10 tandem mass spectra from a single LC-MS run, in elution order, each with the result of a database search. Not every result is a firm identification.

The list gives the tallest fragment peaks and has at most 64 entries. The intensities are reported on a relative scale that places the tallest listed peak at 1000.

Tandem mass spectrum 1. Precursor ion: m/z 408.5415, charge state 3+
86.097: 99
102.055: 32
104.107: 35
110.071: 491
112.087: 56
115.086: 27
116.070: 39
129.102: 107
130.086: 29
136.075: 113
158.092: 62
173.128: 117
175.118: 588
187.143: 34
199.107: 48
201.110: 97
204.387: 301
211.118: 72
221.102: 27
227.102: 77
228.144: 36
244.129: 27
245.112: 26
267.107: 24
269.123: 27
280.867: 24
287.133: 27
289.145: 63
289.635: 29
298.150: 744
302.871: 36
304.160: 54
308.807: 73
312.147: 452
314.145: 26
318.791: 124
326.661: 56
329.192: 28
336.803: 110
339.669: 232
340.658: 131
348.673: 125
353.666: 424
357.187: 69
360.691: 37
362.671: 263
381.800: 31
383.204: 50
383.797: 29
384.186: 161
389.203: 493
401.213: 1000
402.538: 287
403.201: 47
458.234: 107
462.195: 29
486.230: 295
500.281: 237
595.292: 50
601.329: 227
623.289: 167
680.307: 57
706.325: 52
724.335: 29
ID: unassigned
Measured neutral mass: 1222.603 Da

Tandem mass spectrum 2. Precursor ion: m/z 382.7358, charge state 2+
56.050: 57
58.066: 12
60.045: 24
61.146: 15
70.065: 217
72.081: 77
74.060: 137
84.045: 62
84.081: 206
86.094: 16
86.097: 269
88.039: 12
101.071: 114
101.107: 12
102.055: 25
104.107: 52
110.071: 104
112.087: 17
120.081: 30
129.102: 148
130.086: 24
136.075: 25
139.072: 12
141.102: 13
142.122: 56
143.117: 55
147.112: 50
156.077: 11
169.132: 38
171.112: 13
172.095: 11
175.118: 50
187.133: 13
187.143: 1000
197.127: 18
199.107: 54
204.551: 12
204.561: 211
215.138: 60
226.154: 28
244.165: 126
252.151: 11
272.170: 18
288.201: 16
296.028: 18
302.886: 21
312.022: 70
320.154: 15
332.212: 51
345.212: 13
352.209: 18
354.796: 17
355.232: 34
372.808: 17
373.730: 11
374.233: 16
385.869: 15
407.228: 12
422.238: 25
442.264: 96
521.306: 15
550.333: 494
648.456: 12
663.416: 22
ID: TKPPPPK - low, 50%
Measured neutral mass: 763.457 Da
Fragment annotation: 147.112 y1, 244.165 y2, 663.416 y6, 332.212 y6^2, 521.306 b5, 129.102 y1-H2O, 130.086 y1-NH3, 226.154 y2-H2O, 407.228 b4-NH3, 252.151 b5-H2O^2, 74.060 a1, 373.730 precursor-H2O^2, 70.065 immonium P, 84.081 immonium K-NH3, 101.107 immonium K

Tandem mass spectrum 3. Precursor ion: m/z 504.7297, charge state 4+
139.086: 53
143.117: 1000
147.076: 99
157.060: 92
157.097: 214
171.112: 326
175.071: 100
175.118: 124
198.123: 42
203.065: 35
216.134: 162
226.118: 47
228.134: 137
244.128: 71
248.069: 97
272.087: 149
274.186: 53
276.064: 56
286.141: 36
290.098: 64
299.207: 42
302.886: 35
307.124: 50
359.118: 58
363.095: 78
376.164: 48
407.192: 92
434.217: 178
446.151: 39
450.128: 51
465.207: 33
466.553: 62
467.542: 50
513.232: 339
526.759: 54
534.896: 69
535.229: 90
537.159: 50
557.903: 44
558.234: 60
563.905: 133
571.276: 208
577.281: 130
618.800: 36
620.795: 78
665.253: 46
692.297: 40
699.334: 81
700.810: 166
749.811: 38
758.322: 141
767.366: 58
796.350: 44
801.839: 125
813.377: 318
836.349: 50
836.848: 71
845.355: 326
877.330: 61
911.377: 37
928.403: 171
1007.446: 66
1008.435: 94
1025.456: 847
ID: unidentified
Measured neutral mass: 2014.890 Da

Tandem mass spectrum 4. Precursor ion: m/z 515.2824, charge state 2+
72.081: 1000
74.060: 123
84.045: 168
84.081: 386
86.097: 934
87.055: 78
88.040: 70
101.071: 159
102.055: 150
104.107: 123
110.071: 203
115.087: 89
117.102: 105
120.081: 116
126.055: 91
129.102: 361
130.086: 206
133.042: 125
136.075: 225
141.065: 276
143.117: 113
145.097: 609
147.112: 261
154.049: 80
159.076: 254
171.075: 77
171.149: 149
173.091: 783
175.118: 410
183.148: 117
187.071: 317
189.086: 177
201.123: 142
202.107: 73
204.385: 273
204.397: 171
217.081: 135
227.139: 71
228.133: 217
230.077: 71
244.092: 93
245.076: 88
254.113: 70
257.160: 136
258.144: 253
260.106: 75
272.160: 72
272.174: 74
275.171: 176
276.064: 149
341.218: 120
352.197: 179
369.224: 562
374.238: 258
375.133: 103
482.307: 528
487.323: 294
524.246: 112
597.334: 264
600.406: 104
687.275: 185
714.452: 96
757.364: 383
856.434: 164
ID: ADENIIVQK - very high, 99%
PTMs: none; Calculated monoisotopic mass: 1028.5502 Da; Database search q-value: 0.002; Measured neutral mass: 1028.550 Da; Cleavage: one end was not made by the enzyme
Fragment annotation: 147.112 y1, 275.171 y2, 374.238 y3, 487.323 y4, 600.406 y5, 714.452 y6, 187.071 b2, 129.102 y1-H2O, 130.086 y1-NH3, 257.160 y2-H2O, 258.144 y2-NH3, 159.076 a2, 341.218 internal NII, 72.081 immonium V, 84.045 immonium E-H2O, 84.081 immonium K-NH3, 86.097 immonium L/I, 87.055 immonium N, 88.040 immonium D, 101.071 immonium Q, 102.055 immonium E

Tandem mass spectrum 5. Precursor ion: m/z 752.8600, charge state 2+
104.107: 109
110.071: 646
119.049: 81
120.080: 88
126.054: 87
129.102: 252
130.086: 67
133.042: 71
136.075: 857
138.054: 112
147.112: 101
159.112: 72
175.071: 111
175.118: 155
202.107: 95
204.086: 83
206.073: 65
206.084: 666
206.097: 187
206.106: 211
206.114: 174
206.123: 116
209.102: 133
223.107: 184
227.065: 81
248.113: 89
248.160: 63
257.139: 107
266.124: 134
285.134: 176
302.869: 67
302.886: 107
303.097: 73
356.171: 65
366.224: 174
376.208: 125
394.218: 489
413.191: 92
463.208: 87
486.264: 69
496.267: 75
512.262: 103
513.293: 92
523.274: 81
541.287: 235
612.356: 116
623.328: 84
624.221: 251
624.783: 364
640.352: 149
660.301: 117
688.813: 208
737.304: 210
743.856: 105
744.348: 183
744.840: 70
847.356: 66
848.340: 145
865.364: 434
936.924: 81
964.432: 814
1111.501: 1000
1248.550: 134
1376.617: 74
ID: KGAHFVQLC[+57.0215]C[+57.0215]Q[+0.9840]R - very high, 98%
PTMs: carbamidomethylation on C9, carbamidomethylation on C10 and deamidation on Q11; Calculated monoisotopic mass: 1503.7075 Da; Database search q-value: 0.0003; Measured neutral mass: 1503.705 Da
Fragment annotation: 175.118 y1, 624.221 y4, 737.304 y5, 865.364 y6, 964.432 y7, 1111.501 y8, 1248.550 y9, 624.783 y9^2, 660.301 y10^2, 1376.617 y11, 688.813 y11^2, 394.218 b4, 541.287 b5, 640.352 b6, 848.340 y6-NH3, 376.208 b4-H2O, 523.274 b5-H2O, 623.328 b6-NH3, 512.262 b9-H2O^2, 366.224 a4, 513.293 a5, 612.356 a6, 743.856 precursor-H2O^2, 744.348 precursor-NH3^2, 209.102 internal AH, 257.139 internal HF-CO, 266.124 internal GAH, 285.134 internal HF, 356.171 internal AHF, 413.191 internal GAHF, 110.071 immonium H, 120.080 immonium F, 133.042 immonium C(cam)

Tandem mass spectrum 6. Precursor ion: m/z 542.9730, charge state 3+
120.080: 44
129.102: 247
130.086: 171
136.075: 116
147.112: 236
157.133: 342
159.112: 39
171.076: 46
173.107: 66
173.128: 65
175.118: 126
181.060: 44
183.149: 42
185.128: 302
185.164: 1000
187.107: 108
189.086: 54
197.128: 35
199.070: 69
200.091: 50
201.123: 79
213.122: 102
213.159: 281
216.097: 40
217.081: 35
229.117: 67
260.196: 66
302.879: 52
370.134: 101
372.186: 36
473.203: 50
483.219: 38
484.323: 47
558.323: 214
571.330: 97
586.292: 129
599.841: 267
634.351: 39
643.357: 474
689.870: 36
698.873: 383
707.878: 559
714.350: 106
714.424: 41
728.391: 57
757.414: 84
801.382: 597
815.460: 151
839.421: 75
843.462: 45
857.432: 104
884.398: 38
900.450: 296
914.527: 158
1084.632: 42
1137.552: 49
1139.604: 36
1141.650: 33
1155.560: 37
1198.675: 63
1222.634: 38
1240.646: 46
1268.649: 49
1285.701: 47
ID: LVESGEGLVK[+57.0215]PGGSLK - moderate, 70%
Measured neutral mass: 1625.897 Da
Fragment annotation: 147.112 y1, 260.196 y2, 558.323 y6, 1141.650 y11, 571.330 y11^2, 1198.675 y12, 599.841 y12^2, 1285.701 y13, 643.357 y13^2, 707.878 y14^2, 757.414 y15^2, 213.159 b2, 129.102 y1-H2O, 130.086 y1-NH3, 634.351 y13-H2O^2, 698.873 y14-H2O^2, 185.164 a2, 173.128 internal SL-CO, 189.086 internal ES-CO, 199.070 internal ES-H2O, 201.123 internal SL, 217.081 internal ES, 229.117 internal VE

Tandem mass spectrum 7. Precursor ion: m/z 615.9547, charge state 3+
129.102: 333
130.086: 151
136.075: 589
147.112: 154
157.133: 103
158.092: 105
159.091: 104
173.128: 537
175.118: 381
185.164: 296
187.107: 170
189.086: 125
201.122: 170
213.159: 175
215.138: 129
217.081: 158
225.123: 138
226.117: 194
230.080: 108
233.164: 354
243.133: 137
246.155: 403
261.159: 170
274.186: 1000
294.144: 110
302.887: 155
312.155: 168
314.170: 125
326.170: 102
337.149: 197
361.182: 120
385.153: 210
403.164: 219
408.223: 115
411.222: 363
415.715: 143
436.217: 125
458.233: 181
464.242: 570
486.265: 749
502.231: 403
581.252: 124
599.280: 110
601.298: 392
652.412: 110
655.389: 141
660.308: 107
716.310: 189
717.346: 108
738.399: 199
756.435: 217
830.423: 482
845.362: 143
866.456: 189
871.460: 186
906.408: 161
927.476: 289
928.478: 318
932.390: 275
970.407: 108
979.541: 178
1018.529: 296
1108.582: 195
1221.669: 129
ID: [+42.0106]-VTC[+57.0215]VVVDVSEDDPDVR - high, 90%
PTMs: acetylation on the N-terminus and carbamidomethylation on C3; Calculated monoisotopic mass: 1844.8462 Da; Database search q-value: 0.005; Measured neutral mass: 1844.842 Da
Fragment annotation: 175.118 y1, 274.186 y2, 486.265 y4, 716.310 y6, 845.362 y7, 932.390 y8, 243.133 b2, 403.164 b3, 502.231 b4, 601.298 b5, 158.092 y1-NH3, 225.123 b2-H2O, 385.153 b3-H2O, 215.138 a2, 312.155 internal PDV, 314.170 internal VVD

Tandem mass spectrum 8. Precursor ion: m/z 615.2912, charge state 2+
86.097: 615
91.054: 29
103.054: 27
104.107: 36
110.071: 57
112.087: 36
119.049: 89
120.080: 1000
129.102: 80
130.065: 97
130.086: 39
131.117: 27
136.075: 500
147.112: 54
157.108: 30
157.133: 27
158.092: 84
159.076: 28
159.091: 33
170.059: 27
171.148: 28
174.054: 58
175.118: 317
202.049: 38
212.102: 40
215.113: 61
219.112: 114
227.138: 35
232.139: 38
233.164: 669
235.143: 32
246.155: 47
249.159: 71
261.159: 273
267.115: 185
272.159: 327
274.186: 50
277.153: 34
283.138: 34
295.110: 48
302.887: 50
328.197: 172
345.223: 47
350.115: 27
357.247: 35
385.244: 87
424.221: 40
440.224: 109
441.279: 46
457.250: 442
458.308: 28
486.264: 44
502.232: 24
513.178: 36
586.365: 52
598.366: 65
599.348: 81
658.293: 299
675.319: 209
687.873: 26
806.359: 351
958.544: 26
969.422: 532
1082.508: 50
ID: FLYMW[+31.9898]PNAR - high, 90%
PTMs: dioxidation on W5; Calculated monoisotopic mass: 1228.5699 Da; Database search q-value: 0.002; Measured neutral mass: 1228.568 Da
Fragment annotation: 175.118 y1, 246.155 y2, 457.250 y4, 675.319 y5, 806.359 y6, 969.422 y7, 1082.508 y8, 261.159 b2, 424.221 b3, 157.108 y1-H2O, 158.092 y1-NH3, 440.224 y4-NH3, 658.293 y5-NH3, 233.164 a2, 212.102 internal PN, 249.159 internal LY-CO, 267.115 internal YM-CO, 277.153 internal LY, 283.138 internal PNA, 295.110 internal YM, 350.115 internal MW[+31.9898], 513.178 internal YMW[+31.9898], 86.097 immonium L/I, 112.087 immonium R-NH3, 120.080 immonium F, 136.075 immonium Y, 159.091 immonium W

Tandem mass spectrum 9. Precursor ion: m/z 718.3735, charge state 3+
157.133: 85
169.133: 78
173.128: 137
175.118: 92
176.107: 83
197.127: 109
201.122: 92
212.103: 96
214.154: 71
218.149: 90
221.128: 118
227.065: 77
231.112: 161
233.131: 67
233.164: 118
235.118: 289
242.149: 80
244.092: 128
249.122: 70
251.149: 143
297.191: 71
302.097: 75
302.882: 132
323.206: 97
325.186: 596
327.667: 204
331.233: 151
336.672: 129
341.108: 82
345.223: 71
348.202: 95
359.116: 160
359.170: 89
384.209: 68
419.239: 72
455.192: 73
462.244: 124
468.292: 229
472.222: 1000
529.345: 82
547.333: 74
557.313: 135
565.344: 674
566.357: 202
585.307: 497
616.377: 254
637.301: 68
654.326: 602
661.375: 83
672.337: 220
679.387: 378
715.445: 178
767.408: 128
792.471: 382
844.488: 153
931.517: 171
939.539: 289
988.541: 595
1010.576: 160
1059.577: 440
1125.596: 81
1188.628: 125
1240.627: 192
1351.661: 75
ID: [+26.0157]-LGQM[+15.9949]LSIQDDAFINPHLAK - high, 90%
PTMs: an acetaldehyde adduct on the N-terminus and oxidation on M4; Calculated monoisotopic mass: 2152.0987 Da; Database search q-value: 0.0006; Measured neutral mass: 2152.099 Da
Fragment annotation: 218.149 y2, 331.233 y3, 468.292 y4, 565.344 y5, 679.387 y6, 792.471 y7, 939.539 y8, 1010.576 y9, 1125.596 y10, 1240.627 y11, 197.127 b2, 325.186 b3, 472.222 b4, 585.307 b5, 672.337 b6, 201.122 y2-NH3, 1351.661 y12-NH3, 455.192 b4-NH3, 654.326 b6-H2O, 767.408 b7-H2O, 169.133 a2, 297.191 a3, 557.313 a5, 212.103 internal NP, 214.154 internal IQ-CO, 235.118 internal PH, 242.149 internal IQ, 244.092 internal QD, 251.149 internal HL, 302.097 internal DDA, 348.202 internal PHL, 359.116 internal QDD, 419.239 internal PHLA, 462.244 internal INPH

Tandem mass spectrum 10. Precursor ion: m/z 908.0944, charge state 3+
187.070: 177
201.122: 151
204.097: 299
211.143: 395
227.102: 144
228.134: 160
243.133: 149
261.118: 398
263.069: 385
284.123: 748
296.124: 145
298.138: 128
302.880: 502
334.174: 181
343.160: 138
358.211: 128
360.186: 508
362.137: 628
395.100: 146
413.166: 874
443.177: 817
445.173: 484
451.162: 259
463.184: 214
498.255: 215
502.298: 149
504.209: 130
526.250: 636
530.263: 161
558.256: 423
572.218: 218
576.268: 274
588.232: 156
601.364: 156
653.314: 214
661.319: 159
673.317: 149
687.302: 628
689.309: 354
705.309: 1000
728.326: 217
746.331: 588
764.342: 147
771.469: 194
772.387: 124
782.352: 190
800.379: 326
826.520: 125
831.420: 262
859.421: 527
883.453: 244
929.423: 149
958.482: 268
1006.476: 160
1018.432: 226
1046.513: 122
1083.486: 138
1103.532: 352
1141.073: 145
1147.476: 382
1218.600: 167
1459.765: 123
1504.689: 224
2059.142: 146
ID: M[+15.9949]DVTIEPSEEPLFPADELYGIVGAN - high, 90%
PTMs: oxidation on M1; Calculated monoisotopic mass: 2721.2731 Da; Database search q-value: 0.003; Measured neutral mass: 2721.261 Da; Cleavage: one end was not made by the enzyme
Fragment annotation: 204.097 y2, 261.118 y3, 360.186 y4, 1218.600 y12, 263.069 b2, 362.137 b3, 463.184 b4, 576.268 b5, 705.309 b6, 1018.432 b9, 1147.476 b10, 1504.689 b13, 187.070 y2-NH3, 343.160 y4-NH3, 1103.532 y11-H2O, 298.138 b3-CH4SO, 445.173 b4-H2O, 558.256 b5-H2O, 687.302 b6-H2O, 1083.486 b10-CH4SO, 228.134 internal VGA, 284.123 internal PAD, 334.174 internal LYG, 358.211 internal PLF, 413.166 internal PADE, 443.177 internal EPSE, 526.250 internal PADEL, 653.314 internal PSEEPL, 689.309 internal PADELY

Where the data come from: In terms of species, the sample is from Mus musculus. Recorded for this sample: genotype: wild type; treatment: anti-MCCA antibody pull-down. enzyme=trypsin. Fragmentation by HCD; spectra measured on Q Exactive.